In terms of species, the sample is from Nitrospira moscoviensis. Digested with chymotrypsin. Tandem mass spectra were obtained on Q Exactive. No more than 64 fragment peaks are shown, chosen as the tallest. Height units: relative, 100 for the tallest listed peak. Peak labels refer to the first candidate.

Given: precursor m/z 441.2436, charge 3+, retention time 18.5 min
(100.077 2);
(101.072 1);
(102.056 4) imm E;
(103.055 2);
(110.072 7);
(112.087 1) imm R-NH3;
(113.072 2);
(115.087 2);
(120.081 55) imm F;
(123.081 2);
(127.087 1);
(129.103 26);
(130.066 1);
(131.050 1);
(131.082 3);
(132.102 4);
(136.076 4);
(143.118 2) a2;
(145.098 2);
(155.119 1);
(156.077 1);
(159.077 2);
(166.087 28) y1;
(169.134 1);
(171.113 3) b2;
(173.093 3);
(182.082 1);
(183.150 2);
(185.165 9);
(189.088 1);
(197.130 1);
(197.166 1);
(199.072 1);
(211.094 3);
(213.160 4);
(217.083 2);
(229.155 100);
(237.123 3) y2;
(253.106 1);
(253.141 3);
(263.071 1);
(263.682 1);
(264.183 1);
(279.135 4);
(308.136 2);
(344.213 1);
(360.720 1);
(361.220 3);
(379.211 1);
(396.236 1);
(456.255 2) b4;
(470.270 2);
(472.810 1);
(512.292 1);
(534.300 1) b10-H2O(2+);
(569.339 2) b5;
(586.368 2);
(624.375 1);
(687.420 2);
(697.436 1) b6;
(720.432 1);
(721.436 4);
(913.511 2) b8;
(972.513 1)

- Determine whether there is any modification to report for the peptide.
  No.

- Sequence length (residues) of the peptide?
  It has 12 residues.

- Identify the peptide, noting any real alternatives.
  1. LGERLKTDTAAF	99%

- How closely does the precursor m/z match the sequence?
  Referenced to the computed m/z of 441.2419, the error is +3.9 ppm.

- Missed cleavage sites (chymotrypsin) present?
  Uncut after L1 and L5; total 2.